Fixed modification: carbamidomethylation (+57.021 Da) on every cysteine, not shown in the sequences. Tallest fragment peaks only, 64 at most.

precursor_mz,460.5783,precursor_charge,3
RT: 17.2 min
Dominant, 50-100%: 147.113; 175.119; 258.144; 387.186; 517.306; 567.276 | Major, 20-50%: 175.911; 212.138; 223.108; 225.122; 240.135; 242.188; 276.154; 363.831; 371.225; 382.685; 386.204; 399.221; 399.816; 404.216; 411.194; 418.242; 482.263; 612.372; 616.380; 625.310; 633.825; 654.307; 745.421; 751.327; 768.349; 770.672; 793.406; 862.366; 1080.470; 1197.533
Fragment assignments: y1+ +K (147.113) | y2+ +E (276.154) | y3+ +Q (404.216) | y4+ +Y (567.276) | y5+ +S (654.307) | y6+ +N (768.349) | y10++ (633.825) | b2+ +LK (242.188) | b3+ +E (371.225) | b5+ +LQ (612.372) | y2-H2O+ (258.144) | y3-H2O+ (386.204) | y3-NH3+ (387.186) | y6-NH3+ (751.327) | y10-NH3++ (625.310)
Matches: {"LKELQNSYQEK": "99%"}
Modifications: none | Monoisotopic mass: 1378.7092 Da | Precursor mass error: +2.8 ppm | Share of listed intensity explained: 50% | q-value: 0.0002 | Precursor neutral mass: 1378.713 Da
Likely co-fragmented peptide: KFDDQEVVKDR [z=3] - y1+ (175.119) | y3+ (418.242) | y4+ (517.306) | y5+ (616.380) | y6+ (745.421)

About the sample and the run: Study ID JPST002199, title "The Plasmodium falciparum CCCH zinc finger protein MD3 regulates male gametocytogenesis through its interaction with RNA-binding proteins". Recorded for this sample: organism: Plasmodium falciparum. Enzyme: trypsin. The spectra were recorded with HCD fragmentation.